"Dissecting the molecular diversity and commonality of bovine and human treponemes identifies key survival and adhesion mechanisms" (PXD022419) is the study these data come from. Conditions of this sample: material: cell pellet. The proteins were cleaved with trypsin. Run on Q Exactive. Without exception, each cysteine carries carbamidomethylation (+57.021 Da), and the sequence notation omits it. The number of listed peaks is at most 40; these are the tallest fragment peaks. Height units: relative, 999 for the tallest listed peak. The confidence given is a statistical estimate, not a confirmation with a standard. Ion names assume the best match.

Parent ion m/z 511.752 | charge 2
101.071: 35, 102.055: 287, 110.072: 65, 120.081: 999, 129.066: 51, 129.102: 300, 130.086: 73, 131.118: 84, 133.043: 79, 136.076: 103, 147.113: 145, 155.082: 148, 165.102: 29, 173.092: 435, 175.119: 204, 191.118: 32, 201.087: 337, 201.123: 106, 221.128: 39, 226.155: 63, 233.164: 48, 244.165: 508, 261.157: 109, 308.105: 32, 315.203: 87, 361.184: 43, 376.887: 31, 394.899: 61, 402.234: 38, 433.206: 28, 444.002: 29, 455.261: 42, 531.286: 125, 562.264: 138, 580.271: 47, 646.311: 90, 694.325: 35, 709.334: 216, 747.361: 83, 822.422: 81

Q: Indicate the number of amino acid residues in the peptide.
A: Length: 9 residues.

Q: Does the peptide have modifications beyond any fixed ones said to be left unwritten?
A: Negative.

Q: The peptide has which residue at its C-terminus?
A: K = lysine.

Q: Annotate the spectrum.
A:
102.055 imm E
120.081 imm F
129.102 y1-H2O
130.086 y1-NH3
133.043 imm C(cam)
147.113 y1
173.092 a2
201.087 b2
226.155 y2-H2O
233.164 internal-LF-CO
244.165 y2
261.157 internal-LF
308.105 internal-FC
315.203 y3
402.234 y4
562.264 y5
709.334 y6
822.422 y7

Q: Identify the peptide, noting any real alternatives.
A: AELFCSAPK
Reliability: confident, 99%